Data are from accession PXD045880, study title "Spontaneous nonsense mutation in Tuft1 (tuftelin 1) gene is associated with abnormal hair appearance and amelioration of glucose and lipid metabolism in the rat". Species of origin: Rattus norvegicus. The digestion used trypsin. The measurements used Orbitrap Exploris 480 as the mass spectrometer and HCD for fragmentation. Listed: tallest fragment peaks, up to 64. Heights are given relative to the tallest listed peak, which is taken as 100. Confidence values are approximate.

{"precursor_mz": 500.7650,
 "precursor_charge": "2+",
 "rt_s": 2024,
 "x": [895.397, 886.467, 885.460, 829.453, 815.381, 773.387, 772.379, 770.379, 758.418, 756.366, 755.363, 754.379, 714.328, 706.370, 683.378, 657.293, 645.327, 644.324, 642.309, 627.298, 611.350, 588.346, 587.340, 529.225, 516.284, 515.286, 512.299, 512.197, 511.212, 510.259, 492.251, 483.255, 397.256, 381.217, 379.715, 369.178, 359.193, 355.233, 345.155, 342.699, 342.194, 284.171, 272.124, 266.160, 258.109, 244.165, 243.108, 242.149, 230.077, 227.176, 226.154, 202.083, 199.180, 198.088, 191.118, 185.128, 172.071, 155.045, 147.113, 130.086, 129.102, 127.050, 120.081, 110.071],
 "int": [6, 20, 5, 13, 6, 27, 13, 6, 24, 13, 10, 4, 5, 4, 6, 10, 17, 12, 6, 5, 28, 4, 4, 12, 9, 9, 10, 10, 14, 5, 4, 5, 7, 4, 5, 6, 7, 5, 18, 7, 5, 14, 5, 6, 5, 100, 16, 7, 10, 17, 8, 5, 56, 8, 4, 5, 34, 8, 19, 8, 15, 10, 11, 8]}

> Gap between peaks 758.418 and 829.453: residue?
Observed 71.035, residue mass 71.037, matched to alanine (A).

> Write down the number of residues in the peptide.
9 residues.

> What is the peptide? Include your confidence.
GNAFVDIHK [very high]

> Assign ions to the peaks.
y(1) 147.113
y(2) 284.171
y(3) 397.256
y(5) 611.350
y(6) 758.418
y(6)++ 379.715
y(7) 829.453
b(2) 172.071
b(3) 243.108
y(1)-H2O 129.102
y(1)-NH3 130.086
y(2)-H2O 266.160
b(2)-NH3 155.045
prec-NH3++ 492.251
imm(H) 110.071
imm(F) 120.081
Apparently also in the isolation window: ILQEGVDPK (2+, m/z 499.78): b(2) 227.176, y(2) 244.165, b(3) 355.233, y(3) 359.193, y(5) 515.286, y(6) 644.324, y(7) 772.379